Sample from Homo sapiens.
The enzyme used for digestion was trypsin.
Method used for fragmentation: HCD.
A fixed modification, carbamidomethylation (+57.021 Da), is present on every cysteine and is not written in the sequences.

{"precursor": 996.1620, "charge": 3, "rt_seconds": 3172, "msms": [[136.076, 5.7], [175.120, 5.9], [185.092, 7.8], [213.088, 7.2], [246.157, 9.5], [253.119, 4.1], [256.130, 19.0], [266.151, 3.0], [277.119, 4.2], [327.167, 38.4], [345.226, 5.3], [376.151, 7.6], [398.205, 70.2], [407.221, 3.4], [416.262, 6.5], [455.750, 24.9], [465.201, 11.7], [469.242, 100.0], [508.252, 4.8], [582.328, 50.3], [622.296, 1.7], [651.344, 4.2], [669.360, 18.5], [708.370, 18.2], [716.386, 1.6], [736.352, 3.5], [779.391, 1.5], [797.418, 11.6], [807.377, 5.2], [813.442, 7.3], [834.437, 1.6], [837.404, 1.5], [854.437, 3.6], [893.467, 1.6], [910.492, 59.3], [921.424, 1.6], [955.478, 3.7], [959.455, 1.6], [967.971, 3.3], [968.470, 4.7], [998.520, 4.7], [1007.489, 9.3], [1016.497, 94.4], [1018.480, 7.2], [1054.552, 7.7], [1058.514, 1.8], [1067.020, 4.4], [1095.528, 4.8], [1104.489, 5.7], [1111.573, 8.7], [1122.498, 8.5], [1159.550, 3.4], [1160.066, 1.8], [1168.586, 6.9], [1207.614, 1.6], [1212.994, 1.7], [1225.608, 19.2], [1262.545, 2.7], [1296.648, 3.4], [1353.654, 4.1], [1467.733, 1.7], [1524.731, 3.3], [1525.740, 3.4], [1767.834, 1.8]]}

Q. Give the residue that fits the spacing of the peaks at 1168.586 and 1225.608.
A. gap=57.022; residue=glycine (G); residue mass=57.021

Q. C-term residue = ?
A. Arginine, written R.

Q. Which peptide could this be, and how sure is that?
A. [+42.0106]-AAAAAALSGAGTPPAGGGAGGGGAGGGGSPPGGWAVAR 0.99

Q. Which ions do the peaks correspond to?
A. 175.120 is y1, 185.092 is b2, 246.157 is y2, 256.130 is b3, 266.151 is PPA internal, 327.167 is b4, 345.226 is y3, 398.205 is b5, 407.221 is y8++, 416.262 is y4, 455.750 is y9++, 469.242 is b6, 582.328 is b7, 651.344 is b8-H2O, 669.360 is b8, 708.370 is b9-H2O, 716.386 is y7, 797.418 is b10, 813.442 is y8, 854.437 is b11, 893.467 is y9-NH3, 910.492 is y9, 955.478 is b12, 959.455 is y25-NH3++, 967.971 is y25++, 968.470 is y25++ iso1, 1007.489 is y26-H2O++, 1016.497 is y26++, 1054.552 is y11, 1058.514 is y27-NH3++, 1067.020 is y27++, 1095.528 is y28++, 1111.573 is y12, 1159.550 is y30++, 1168.586 is y13, 1207.614 is y14-H2O, 1225.608 is y14, 1296.648 is y15, 1524.731 is y19, 1525.740 is y19 iso1

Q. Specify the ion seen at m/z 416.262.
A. m/z 416.262 is labelled y4, which refers to the last 4 residues (AVAR), charge 1+.

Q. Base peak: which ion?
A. For m/z 469.242, the assignment is b6: the first 6 residues (AAAAAA), charge 1+.

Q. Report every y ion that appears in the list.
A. y1, y2, y3, y4, y7, y8, y9, y11, y12, y13, y14, y15, y19, y25, y26, y27, y28 and y30.